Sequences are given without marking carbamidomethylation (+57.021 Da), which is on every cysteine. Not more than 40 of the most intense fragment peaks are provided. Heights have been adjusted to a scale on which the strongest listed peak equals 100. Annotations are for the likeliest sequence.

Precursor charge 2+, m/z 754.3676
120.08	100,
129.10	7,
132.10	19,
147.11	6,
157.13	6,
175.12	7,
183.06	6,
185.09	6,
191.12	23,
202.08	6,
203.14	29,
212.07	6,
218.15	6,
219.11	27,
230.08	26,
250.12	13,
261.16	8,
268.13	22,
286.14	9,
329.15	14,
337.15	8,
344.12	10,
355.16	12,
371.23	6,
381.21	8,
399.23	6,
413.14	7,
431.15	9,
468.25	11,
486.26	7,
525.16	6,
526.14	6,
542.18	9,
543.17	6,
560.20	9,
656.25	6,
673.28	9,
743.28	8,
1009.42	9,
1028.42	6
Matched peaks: immonium F = 120.08, y1 = 132.10, int. SP = 185.09, int. FA-CO = 191.12, a2 = 202.08, y2 = 203.14, b2-H2O = 212.07, int. FA = 219.11, b2 = 230.08, int. IF = 261.16, int. PST-H2O = 268.13, int. PST = 286.14, b3 = 344.12, int. PSTI = 399.23, b4-H2O = 413.14, b4 = 431.15, b5-H2O = 542.18, b5-NH3 = 543.17, b5 = 560.20, b6-NH3 = 656.25, b6 = 673.28, b7-NH3 = 743.28, b10-NH3 = 1028.42
Call: DNNSEISPSTIFAL
Reliability: 98%
PTMs: none | Formula: C65H102N16O25 | Precursor mass error: +0.3 ppm | Matched intensity: 73% | Backbone bonds with an ion: 7 of 13 | Measured neutral mass: 1506.721 Da | Specificity: one end was not made by the enzyme | Residues the ladder does not order: D1-N2, S7-F12

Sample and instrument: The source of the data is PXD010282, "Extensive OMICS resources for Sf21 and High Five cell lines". The study covers Spodoptera frugiperda and Trichoplusia ni. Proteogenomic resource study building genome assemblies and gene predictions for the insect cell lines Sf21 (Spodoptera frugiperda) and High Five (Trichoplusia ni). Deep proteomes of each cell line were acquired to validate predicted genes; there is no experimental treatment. Recorded for this sample: strain: Sf21; material: cells; extract: tryptic peptides, high pH reversed-phase prefractionated; method: MaxQuant Andromeda peak list, HCD FTMS. The digestion used trypsin. Where isotope peaks gave a fragment's charge, it was converted to its singly charged m/z.